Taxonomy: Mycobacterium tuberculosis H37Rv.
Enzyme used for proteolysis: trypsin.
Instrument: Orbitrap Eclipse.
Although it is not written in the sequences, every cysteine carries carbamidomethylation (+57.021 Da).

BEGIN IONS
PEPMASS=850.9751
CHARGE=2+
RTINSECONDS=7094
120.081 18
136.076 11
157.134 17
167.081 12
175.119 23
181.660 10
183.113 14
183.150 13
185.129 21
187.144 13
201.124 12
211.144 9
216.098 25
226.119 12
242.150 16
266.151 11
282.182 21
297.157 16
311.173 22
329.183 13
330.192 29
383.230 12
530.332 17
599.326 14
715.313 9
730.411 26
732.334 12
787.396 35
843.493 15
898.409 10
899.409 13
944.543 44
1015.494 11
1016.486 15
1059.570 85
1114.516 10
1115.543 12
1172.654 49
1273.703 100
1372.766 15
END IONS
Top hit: LAGSVTIDTLAELIER (near certain)
Mods: none
Calculated monoisotopic mass: 1699.9356 Da
Explained intensity: 61%
Bonds covered: 11 of 15
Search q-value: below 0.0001
Protein: Carboxylic acid reductase (car, Q50631)
Position in protein: 207-222
Organism: Mycobacterium tuberculosis
Measured neutral mass: 1699.936 Da
Order not shown by the fragments: L1-A2, A11-E12, L13-E15
Explained peaks: 175.12 = y1 +R, 530.33 = y4 +LIE, 730.41 = y6 +AE, 843.49 = y7 +L, 944.54 = y8 +T, 1059.57 = y9 +D, 1172.65 = y10 +I, 1273.70 = y11 +T, 1372.77 = y12 +V, 185.13 = b2 +LA, 242.15 = b3 +G, 329.18 = b4 +S, 311.17 = b4-H2O, 157.13 = a2, 183.11 = internal VT-H2O, 201.12 = internal VT, 216.10 = internal AGS